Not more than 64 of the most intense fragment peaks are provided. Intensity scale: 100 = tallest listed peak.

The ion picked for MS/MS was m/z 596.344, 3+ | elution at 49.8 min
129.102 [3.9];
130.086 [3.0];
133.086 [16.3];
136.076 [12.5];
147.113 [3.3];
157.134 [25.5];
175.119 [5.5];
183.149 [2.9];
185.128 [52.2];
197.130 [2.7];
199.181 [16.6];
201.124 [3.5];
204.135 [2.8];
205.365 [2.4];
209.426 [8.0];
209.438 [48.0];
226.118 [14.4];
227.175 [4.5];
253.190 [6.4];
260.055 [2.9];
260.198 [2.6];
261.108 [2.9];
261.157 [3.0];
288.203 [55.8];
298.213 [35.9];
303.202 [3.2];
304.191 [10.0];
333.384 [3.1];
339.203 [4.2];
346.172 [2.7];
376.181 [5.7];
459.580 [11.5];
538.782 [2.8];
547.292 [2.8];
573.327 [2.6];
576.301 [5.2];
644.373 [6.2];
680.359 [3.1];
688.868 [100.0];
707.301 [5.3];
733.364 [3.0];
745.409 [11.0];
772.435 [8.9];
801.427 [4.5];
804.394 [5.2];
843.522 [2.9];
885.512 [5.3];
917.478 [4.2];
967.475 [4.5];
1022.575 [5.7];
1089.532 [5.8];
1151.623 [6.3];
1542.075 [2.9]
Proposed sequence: LALLPQEHLQALGN[+0.9840]LR
Estimated confidence: 99%
Monoisotopic mass: 1786.0101 Da | Share of listed intensity explained: 63% | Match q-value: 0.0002 | Source protein: Uncharacterized protein sll1526 (sll1526, P74360) | Protein positions: 302-317 | Species: Synechocystis sp. | Precursor neutral mass: 1786.010 Da
Fragment annotation:
175.119 y(1)
288.203 y(2)
644.373 y(6)
772.435 y(7)
885.512 y(8)
1022.575 y(9)
1151.623 y(10)
688.868 y(12)(2+)
745.409 y(13)(2+)
185.128 b(2)
298.213 b(3)
680.359 y(12)-NH3(2+)
157.134 a(2)
199.181 int LL-CO
226.118 int PQ
227.175 int LL
339.203 int LPQ
733.364 int PQEHLQ

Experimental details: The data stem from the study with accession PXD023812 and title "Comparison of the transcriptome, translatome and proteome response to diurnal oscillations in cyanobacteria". In terms of species, the sample is from Synechocystis sp. PCC 6803 substr. GT-I. Bead-beating lysis in 8 M urea/TEAB, DTT/CAA reduction-alkylation, Lys-C then trypsin digestion, C18 Sep-Pak cleanup; nanoLC on 50 cm C18 column, 90 min gradient, Q Exactive HF data-dependent Top 8 acquisition. Sample conditions: strain: PCC 6803 substrain GT-I; material: cells; medium: BG-11; setting: turbidostat photobioreactor, artificial day-night light regime, 7% CO2. Digestion: trypsin. How were the spectra acquired? On Q Exactive HF, using HCD.